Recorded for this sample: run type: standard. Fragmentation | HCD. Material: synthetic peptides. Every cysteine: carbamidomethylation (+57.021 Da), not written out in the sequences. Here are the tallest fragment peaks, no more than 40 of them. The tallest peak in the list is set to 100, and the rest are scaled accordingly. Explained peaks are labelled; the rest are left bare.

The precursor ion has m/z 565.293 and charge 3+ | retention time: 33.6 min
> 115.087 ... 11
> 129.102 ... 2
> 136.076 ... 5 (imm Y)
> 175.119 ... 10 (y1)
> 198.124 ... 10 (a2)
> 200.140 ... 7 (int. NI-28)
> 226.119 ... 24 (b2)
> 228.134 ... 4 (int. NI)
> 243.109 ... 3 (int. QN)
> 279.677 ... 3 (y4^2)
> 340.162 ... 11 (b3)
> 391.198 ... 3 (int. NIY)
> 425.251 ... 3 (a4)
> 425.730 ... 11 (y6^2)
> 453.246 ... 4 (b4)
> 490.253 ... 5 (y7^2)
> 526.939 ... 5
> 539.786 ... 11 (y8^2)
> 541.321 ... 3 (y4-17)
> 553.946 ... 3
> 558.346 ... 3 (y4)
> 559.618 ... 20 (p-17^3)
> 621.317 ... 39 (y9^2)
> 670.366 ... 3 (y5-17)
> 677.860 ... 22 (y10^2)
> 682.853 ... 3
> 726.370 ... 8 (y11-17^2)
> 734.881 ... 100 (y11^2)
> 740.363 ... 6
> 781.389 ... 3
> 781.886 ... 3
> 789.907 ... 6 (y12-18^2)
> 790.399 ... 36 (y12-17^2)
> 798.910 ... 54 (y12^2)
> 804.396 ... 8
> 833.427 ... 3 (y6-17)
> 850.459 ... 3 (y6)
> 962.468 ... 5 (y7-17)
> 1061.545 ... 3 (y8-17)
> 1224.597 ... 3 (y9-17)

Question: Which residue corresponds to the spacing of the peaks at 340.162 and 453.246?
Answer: Gap: 113.084 | Match: leucine or isoleucine (L/I) | Residue mass: 113.084

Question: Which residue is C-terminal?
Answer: Arginine [R].

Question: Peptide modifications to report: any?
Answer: No, there is none to report.

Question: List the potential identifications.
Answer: PQNIYVEYENLRR
Probability correct: 99%

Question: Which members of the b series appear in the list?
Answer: b2, b3 and b4.